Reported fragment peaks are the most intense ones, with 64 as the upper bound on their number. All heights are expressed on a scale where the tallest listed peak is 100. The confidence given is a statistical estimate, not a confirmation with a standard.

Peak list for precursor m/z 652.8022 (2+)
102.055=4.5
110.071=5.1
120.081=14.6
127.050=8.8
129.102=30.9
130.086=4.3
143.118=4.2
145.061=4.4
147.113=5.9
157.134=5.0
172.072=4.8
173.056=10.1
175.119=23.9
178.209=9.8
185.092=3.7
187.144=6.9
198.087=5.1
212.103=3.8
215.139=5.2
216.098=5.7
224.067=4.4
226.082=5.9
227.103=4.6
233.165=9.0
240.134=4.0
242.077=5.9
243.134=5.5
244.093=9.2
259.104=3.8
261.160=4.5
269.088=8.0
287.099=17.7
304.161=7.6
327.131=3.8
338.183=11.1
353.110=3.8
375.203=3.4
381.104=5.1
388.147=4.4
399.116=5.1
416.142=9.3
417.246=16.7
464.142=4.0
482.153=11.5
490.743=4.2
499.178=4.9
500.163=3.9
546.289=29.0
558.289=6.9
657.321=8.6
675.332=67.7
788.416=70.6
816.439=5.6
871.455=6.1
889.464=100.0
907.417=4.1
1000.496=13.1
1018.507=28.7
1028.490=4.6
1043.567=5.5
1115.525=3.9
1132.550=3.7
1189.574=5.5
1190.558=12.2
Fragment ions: y1 = 175.119, y2 = 304.161, y3 = 417.246, y4 = 546.289, y5 = 675.332, y6 = 788.416, y7 = 889.464, y8 = 1018.507, y9 = 1132.550, y10 = 1189.574, b2 = 173.056, b3 = 287.099, b4 = 416.142, y5-H2O = 657.321, y7-H2O = 871.455, y8-H2O = 1000.496, y9-NH3 = 1115.525, b3-H2O = 269.088, b4-NH3 = 399.116, b5-H2O = 499.178, b5-NH3 = 500.163, a2 = 145.061, a3 = 259.104, a4 = 388.147, int. GN = 172.072, int. TL-CO = 187.144, int. TL = 215.139, int. NE-CO = 216.098, int. NE-H2O = 226.082, int. LE = 243.134, int. NE = 244.093, immonium E = 102.055
Best hit: N[+0.9840]GNETLEELER
Confidence in the match: probable
Lower-ranked matches: nothing close
PTMs: deamidation on N1
Mass error: +0.5 ppm

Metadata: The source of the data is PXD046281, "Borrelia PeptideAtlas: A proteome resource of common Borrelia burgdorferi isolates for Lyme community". Species: Borreliella burgdorferi. Recorded for this sample: run type: fraction series; strain: B31-5A4; extract: total proteome, high pH reversed-phase fractionation; fraction: fraction 6.